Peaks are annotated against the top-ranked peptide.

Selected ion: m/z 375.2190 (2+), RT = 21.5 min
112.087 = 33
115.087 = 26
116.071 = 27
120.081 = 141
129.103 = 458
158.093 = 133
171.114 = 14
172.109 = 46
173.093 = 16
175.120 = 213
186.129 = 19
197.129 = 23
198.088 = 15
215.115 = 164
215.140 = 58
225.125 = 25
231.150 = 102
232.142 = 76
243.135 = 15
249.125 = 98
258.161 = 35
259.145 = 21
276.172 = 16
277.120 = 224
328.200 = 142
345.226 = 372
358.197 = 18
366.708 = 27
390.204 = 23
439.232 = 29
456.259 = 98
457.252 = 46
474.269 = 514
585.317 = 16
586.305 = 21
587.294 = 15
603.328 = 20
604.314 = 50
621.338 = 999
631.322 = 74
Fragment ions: y3+ (345.226) | y1+ (175.120) | y2-NH3+ (215.115) | y3-NH3+ (328.200) | imm F (120.081) | y1-NH3+ (158.093) | y2+ (232.142) | imm R-NH3 (112.087) | prec-NH3++ (366.708)
Possible identities:
1. FLGSLGR, 75%

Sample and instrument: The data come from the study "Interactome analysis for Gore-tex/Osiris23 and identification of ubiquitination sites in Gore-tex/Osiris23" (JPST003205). Source organism: Drosophila melanogaster. S2 cells transfected with HA- or Flag-tagged Gox; RIPA lysis; immunoprecipitation with antibody magnetic beads; digestion; nanoLC C18 with LTQ-Orbitrap Velos Pro (CID, experiment 1) or Orbitrap Eclipse with Aurora column (HCD, experiments 2-3), data-dependent. Sample conditions: strain: Schneider 2 (S2) cells; material: cultured cells; medium: Sf-900II serum-free medium. Proteins were subjected to digestion with trypsin.